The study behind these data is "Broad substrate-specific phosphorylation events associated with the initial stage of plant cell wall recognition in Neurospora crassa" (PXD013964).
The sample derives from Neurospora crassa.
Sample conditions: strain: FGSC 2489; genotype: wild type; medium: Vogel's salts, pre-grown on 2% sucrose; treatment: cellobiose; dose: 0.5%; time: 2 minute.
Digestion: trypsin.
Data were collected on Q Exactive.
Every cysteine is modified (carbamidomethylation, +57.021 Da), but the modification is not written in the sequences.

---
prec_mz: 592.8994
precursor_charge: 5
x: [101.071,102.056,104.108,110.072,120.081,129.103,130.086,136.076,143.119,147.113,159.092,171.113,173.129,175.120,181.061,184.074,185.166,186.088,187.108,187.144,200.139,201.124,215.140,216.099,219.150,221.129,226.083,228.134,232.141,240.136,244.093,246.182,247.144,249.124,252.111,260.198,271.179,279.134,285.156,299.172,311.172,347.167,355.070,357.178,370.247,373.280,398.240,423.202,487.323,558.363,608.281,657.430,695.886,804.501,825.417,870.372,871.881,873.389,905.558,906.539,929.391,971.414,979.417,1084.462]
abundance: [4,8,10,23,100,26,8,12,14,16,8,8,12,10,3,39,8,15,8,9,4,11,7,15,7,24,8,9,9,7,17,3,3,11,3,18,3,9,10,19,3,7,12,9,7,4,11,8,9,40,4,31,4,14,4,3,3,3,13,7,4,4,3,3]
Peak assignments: 102.056 imm(E) | 110.072 imm(H) | 120.081 imm(F) | 129.103 y1-H2O | 130.086 y1-NH3 | 143.119 int. VA-CO | 147.113 y1 | 171.113 int. VA | 173.129 int. VT-CO | 186.088 int. AN | 187.144 y3++ | 200.139 int. LN-CO | 201.124 int. VT | 216.099 a2 | 219.150 int. FV-CO | 221.129 int. TF-CO | 226.083 b2-H2O | 228.134 int. LN | 244.093 b2 | 247.144 int. FV | 249.124 int. TF | 252.111 int. NH | 260.198 y2 | 285.156 int. VAN | 299.172 int. ANI | 357.178 b3 | 373.280 y3 | 398.240 int. VANI | 487.323 y4 | 558.363 y5 | 608.281 b5 | 657.430 y6 | 804.501 y7 | 870.372 b7 | 871.881 b14++ | 905.558 y8 | 929.391 b15++ | 1084.462 b9
Peptide matches:
  NELNHFDVDMHKFDDVVTFVANIIK, 99%
Chemical formula: C134H202N34O40S; Calculated monoisotopic mass: 2959.4538 Da; Precursor error: +2.3 ppm; Matched intensity: 73%; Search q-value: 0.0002; Protein's organism: Neurospora crassa; Precursor neutral mass: 2959.461 Da; Order not shown by the fragments: N1-E2, N4-H5, F6-D7, V8-D9, M10-D14